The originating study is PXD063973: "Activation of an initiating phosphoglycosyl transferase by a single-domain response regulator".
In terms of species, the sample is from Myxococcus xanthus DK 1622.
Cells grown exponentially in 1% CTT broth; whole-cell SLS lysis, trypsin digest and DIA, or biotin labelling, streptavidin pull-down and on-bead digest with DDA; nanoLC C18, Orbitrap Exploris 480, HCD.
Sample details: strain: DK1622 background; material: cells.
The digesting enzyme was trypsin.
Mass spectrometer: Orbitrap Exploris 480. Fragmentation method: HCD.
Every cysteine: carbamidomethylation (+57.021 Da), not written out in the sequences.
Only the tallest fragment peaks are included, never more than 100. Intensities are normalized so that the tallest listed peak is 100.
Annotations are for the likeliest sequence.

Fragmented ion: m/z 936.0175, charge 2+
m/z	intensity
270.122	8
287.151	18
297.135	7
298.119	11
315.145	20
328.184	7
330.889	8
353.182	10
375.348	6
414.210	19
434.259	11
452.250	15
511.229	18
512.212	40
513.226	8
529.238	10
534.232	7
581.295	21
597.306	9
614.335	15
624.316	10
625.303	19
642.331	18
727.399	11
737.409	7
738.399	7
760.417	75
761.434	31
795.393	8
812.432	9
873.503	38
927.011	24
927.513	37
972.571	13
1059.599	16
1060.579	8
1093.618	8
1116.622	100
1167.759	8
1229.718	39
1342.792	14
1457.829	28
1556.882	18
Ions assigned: 287.151 = a2, 297.135 = b2-H2O, 298.119 = b2-NH3, 315.145 = b2, 328.184 = int. VDL, 414.210 = b3, 434.259 = y4, 511.229 = b4-H2O, 512.212 = b4-NH3, 529.238 = b4, 624.316 = b5-H2O, 625.303 = b5-NH3, 642.331 = b5, 737.409 = b6-H2O, 760.417 = y7, 795.393 = b7-NH3, 812.432 = b7, 873.503 = y8, 927.011 = precursor-H2O 2+, 927.513 = precursor-NH3 2+, 972.571 = y9, 1059.599 = y10, 1093.618 = b10-H2O, 1116.622 = y11, 1229.718 = y12, 1342.792 = y13, 1457.829 = y14, 1556.882 = y15
Putative peptide: QWVDLLGSVLPTQSVTK
ID confidence: very high
Error: +0.2 ppm
Share of listed intensity explained: 79%
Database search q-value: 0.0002
Taxon: Myxococcus xanthus
Peptide ends: one end was not made by the enzyme